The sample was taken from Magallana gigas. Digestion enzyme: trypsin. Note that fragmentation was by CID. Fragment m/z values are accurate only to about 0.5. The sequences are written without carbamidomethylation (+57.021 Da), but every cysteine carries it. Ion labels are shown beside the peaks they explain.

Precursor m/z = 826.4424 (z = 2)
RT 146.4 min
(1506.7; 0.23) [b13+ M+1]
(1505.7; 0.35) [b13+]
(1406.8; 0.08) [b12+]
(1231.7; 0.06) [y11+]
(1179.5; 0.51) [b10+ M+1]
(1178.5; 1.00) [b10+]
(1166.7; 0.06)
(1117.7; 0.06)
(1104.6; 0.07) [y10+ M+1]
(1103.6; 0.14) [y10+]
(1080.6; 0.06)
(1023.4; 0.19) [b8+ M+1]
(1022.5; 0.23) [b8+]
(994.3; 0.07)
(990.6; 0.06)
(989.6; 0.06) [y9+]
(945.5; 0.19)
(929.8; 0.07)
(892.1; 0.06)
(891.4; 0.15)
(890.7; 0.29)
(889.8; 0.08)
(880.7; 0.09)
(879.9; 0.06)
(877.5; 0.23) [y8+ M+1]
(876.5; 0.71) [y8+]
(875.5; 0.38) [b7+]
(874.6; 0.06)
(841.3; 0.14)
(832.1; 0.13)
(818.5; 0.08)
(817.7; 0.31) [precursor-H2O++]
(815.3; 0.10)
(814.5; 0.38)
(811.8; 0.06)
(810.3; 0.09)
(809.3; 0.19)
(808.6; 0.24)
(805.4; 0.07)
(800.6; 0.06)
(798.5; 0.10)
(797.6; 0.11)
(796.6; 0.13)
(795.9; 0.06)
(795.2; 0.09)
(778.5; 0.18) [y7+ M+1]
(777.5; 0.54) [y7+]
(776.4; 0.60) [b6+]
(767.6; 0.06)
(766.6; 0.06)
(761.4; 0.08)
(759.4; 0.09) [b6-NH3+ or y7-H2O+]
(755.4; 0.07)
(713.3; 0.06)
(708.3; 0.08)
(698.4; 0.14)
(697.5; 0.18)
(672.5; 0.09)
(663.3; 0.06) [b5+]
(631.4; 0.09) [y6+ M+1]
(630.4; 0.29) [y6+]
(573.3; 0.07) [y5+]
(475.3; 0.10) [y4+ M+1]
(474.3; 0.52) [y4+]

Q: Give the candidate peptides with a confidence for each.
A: [+42.0106]-TNYQNIVFGVDLVK - 0.90

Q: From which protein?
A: Glycine-rich domain-containing protein 1 (CGI_10000334, K1QZR8), residues 2 to 15.

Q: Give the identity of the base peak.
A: The peak at m/z 1178.5 comes from b10+, that is, the first 10 residues (TNYQNIVFGV), charge 1+.

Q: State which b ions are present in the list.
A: b5, b6, b7, b8, b10, b12 and b13.

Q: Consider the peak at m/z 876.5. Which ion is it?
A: m/z 876.5 is y8+: the last 8 residues (VFGVDLVK), charge 1+.